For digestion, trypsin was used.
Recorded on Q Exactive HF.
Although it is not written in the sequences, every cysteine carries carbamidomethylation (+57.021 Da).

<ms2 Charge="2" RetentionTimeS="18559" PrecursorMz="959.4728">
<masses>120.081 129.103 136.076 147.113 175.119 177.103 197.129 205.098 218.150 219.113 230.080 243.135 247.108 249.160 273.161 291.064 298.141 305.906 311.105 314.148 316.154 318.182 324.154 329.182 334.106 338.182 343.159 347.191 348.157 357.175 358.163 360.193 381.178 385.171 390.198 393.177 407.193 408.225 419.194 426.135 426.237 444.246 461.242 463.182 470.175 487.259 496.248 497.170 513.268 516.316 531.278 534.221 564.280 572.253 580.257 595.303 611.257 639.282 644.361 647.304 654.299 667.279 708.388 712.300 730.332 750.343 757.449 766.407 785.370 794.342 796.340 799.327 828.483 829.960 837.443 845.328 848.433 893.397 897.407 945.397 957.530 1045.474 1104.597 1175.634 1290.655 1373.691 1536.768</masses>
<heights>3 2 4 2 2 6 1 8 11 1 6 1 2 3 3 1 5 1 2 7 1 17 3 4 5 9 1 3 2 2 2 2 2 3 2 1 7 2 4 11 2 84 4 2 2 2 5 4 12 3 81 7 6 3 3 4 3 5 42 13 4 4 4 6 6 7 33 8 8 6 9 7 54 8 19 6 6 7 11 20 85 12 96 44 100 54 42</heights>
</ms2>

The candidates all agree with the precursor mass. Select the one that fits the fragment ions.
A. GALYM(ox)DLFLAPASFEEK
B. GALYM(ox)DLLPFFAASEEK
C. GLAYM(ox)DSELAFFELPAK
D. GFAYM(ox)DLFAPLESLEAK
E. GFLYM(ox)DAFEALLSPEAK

E, peptide GFLYM(ox)DAFEALLSPEAK. Matching b and y ions: 2 for A, 2 for B, 3 for C, 6 for D and 14 for E.

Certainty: secure, 99%
Annotation:
mz,ion
147.113,y1
218.150,y2
347.191,y3
444.246,y4
531.278,y5
644.361,y6
757.449,y7
828.483,y8
957.530,y9
1104.597,y10
1175.634,y11
1290.655,y12
205.098,b2
318.182,b3
129.103,y1-H2O
329.182,y3-H2O
426.237,y4-H2O
513.268,y5-H2O
1373.691,y13-CH4SO
1536.768,y14-CH4SO
564.280,b5-CH4SO
750.343,b7-CH4SO
796.340,b7-H2O
177.103,a2
219.113,AF internal
298.141,PEA internal
311.105,YM(ox) internal
334.106,M(ox)DA internal
348.157,AFE internal
385.171,SPEA internal
419.194,AFEA internal
426.135,YM(ox)D internal
461.242,FEAL internal
463.182,DAFE internal
497.170,YM(ox)DA internal
120.081,imm(F)
136.076,imm(Y)